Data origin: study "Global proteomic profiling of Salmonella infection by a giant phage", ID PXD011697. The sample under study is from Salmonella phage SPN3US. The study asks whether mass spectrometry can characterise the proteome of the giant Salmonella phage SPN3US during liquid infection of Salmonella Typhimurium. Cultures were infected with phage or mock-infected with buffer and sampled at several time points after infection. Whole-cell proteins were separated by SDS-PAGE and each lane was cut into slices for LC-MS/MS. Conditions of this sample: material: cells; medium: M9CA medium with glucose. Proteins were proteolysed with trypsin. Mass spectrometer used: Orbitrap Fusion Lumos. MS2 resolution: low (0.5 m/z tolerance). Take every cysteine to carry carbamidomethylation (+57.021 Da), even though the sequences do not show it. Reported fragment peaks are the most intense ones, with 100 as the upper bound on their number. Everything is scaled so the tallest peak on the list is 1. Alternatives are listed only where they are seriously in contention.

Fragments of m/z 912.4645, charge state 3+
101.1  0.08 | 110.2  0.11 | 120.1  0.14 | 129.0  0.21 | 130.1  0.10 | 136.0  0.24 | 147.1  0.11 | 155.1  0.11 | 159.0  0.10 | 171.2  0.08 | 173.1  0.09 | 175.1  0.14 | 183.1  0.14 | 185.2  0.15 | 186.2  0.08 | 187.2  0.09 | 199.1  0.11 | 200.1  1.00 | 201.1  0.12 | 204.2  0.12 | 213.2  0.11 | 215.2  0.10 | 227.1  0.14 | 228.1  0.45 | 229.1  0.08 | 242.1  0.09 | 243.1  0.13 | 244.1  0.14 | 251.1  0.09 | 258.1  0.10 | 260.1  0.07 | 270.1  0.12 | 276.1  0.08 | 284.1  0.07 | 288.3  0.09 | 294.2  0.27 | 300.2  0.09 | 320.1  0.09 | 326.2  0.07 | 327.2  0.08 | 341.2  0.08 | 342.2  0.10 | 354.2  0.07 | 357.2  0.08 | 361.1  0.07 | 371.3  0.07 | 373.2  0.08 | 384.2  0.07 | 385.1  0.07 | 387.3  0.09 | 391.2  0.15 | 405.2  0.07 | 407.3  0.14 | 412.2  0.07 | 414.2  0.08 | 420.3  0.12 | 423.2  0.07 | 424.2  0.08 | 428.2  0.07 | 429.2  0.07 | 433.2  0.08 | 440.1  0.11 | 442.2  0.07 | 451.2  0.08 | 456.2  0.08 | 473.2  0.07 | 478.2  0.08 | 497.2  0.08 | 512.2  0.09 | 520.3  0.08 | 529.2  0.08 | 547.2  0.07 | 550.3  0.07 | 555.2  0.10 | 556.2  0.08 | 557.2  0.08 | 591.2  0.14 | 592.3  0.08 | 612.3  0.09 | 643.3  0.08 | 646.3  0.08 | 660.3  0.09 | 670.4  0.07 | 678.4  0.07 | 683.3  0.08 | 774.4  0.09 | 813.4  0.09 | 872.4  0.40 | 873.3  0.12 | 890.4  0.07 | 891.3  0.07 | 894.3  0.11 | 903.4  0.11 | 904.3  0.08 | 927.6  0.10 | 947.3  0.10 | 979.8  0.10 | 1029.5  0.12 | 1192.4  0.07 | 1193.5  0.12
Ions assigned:
mz,ion
147.1,y1 +K
294.2,y2 +F
407.3,y3 +I
204.2,y3^2
520.3,y4 +L
683.3,y5 +Y
342.2,y5^2
872.4,y14^2
1029.5,y17^2 +VSQ
228.1,b2 +NI
391.2,b3 +Y
478.2,b4 +S
678.4,b6 +SI
774.4,b14^2
276.1,y2-H2O
373.2,b3-H2O
547.2,b5-H2O
660.3,b6-H2O
200.1,a2
120.1,imm. F
136.0,imm. Y
Hits:
* NIYSSIVSQPEDNVNKYTYLIFK (confidence 90%)
Molecular formula: C126H191N29O39; Matched intensity: 35%; Bonds covered: 11 of 22; From protein: SH3 fold domain-containing protein (SPN3US_0017, G5DEB0); Precursor neutral mass: 2734.372 Da; Order taken from the database: N1-I2, S5-I6, V7-Q9, P10-V14, N15-T18